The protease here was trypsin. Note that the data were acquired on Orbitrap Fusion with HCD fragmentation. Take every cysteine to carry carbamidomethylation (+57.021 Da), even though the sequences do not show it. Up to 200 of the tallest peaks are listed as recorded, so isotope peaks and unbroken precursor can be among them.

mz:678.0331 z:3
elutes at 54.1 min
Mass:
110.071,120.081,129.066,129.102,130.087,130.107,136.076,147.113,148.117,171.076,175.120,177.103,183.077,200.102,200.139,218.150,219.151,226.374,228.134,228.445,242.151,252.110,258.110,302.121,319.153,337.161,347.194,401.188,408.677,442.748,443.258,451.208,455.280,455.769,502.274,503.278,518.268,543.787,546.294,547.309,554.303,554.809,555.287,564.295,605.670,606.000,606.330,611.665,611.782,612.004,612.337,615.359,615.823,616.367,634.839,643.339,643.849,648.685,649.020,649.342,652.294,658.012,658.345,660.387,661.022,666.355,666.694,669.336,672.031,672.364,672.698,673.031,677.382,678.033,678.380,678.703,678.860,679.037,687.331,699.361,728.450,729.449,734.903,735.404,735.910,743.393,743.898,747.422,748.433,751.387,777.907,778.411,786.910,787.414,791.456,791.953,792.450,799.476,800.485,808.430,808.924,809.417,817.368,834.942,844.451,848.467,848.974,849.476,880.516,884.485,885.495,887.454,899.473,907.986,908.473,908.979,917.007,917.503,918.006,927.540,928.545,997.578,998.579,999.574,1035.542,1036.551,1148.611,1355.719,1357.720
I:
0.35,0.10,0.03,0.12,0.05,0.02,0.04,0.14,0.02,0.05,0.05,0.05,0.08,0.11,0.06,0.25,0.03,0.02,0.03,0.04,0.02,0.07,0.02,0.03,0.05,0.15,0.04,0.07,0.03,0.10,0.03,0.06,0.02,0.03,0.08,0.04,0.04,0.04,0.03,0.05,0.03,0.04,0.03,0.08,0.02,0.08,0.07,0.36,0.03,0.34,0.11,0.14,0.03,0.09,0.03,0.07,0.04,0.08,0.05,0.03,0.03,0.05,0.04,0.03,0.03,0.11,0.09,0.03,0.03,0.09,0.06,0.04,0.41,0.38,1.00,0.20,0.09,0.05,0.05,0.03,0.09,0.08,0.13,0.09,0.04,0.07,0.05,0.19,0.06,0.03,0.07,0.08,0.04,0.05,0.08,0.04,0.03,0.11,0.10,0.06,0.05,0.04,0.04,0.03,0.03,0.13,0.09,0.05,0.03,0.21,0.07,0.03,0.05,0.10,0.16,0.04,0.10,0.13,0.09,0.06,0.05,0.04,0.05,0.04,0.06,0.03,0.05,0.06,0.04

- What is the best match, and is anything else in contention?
  AQHNLLTEQIHSLSIEAK [99%]

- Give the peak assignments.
  678.033 precursor+++ | 611.665 y16+++ | 110.071 immonium H | 612.004 y16+++ M+1 | 218.150 y2 | 884.485 y8 | 747.422 y7 | 908.473 y16-NH3++ | 337.161 b3 | 147.113 y1 | 917.503 y16++ M+1 | 734.903 y13++ | 848.467 y15++ | 129.102 y1-H2O | 612.337 y16+++ M+2 | 200.102 b2 | 917.007 y16++ | 907.986 b16++ | 442.748 y8++ | 848.974 y15++ M+1 | 735.404 y13++ M+1 | 918.006 y16++ M+2 | 672.364 precursor-NH3+++ | 778.411 b7 | 791.456 y14++ | 564.295 b5 | 183.077 b2-NH3 | 885.495 y8 M+1 | 252.110 int HN | 777.907 b14-H2O++ | 643.339 b11++ | 743.393 b13++ | 672.698 precursor-NH3+++ M+1 | 451.208 b4 | 1035.542 b9 | 200.139 y2-H2O | 1355.719 y12 | 130.087 y1-NH3 | 849.476 y15++ M+2 | 1148.611 b10 | 319.153 b3-H2O | 899.473 b16-NH3++ | 547.309 y5 | 787.414 b14++ M+1 | 743.898 b13++ M+1 | 791.953 y14++ M+1 | 997.578 y9 | 786.910 b14++ | 908.979 y16-NH3++ M+1 | 518.268 b9++ | 673.031 precursor-NH3+++ M+2 | 347.194 y3 | 735.910 y13++ M+2 | 554.809 y10-NH3++ | 834.942 b15-NH3++ | 660.387 y6 | 1036.551 b9 M+1 | 554.303 y10-H2O++ | 672.031 precursor-H2O+++ | 443.258 y4-NH3 | 228.134 int NL | 219.151 y2 M+1 | 792.450 y14++ M+2 | 258.110 int EQ | 242.151 int QI | 148.117 y1 M+1 | 130.107 y1-H2O M+1
Probable second peptide in the scan: GPM[Oxidation]VSAQESQAQAILQQAR (3+, m/z 677.01): 175.120 y1 | 401.188 b4 | 502.274 y4 | 615.359 y5 | 799.476 y7 | 927.540 y8 | 998.579 y9